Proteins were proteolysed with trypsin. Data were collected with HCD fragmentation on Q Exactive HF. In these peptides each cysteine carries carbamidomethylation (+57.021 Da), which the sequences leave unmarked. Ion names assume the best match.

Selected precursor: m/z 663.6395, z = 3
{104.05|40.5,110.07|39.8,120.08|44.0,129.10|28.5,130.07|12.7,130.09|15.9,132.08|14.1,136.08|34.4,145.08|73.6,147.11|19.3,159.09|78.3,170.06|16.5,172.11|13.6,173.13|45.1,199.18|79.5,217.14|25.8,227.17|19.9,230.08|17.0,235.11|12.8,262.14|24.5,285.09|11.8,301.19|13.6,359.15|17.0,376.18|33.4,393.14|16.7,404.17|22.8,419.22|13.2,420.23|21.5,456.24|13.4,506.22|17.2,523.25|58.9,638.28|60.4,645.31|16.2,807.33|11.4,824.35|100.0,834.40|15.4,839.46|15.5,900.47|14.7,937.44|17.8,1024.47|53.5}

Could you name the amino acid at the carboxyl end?
Lysine, written K.

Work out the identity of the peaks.
147.11: y1 +K, 262.14: y2 +D, 376.18: y3 +N, 523.25: y4 +F, 638.28: y5 +D, 824.35: y6 +W, 937.44: y7 +I, 1024.47: y8 +S, 227.17: b2 +LI, 456.24: b4 +ND, 834.40: b7 +YNT, 129.10: y1-H2O, 130.09: y1-NH3, 359.15: y3-NH3, 506.22: y4-NH3, 807.33: y6-NH3, 404.17: y6-NH3^2+, 199.18: a2, 230.08: internal-ND, 393.14: internal-NDY, 104.05: imm. M, 120.08: imm. F, 136.08: imm. Y, 159.09: imm. W

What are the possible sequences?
{"LINDYNTMSIWDFNDK": "very strong"}